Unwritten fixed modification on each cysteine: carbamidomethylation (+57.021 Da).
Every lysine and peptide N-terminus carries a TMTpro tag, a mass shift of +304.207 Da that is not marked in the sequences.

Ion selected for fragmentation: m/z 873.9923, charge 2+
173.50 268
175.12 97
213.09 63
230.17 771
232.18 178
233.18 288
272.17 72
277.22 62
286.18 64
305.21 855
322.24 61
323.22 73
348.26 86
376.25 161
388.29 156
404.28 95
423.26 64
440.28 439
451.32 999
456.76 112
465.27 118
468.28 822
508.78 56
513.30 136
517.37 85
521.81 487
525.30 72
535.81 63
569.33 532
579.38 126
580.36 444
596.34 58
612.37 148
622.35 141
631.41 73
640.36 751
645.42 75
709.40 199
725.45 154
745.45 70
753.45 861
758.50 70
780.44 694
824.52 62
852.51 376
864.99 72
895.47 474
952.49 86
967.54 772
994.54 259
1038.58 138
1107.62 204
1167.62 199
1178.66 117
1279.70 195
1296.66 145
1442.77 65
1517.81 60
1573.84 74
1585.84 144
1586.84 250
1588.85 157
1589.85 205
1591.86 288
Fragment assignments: 451.32: y1+ +K; 580.36: y2+ +E; 709.40: y3+ +E; 780.44: y4+ +A; 895.47: y5+ +D; 994.54: y6+ +V; 1107.62: y7+ +L; 1178.66: y8+ +A; 1279.70: y9+ +T; 468.28: b1+ +Y; 569.33: b2+ +T; 640.36: b3+ +A; 753.45: b4+ +L; 852.51: b5+ +V; 967.54: b6+ +D; 1038.58: b7+ +A; 1167.62: b8+ +E; 1296.66: b9+ +E; 622.35: b3-H2O+; 440.28: a1+; 612.37: a3+; 725.45: a4+; 824.52: a5+; 864.99: parent-H2O++; 286.18: internal TAL; 305.21: cleaved tag
Candidate sequences: {"YTALVDAEEK": "99%"}
PTMs: only the fixed ones
Molecular formula: C66[13C]14H129N13[15N]4O25
Calculated monoisotopic mass: 1745.9697 Da
Precursor error: +0.2 ppm
Cleavages seen: 9 of 9
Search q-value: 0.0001
Neutral mass: 1745.970 Da
Order taken from the database: none

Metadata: The sample comes from Rattus norvegicus. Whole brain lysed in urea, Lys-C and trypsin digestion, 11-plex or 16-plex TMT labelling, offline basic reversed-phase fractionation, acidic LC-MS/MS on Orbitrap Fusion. The sample: material: whole brain. Digestion of the proteins employed trypsin. Measured on Orbitrap Fusion (HCD).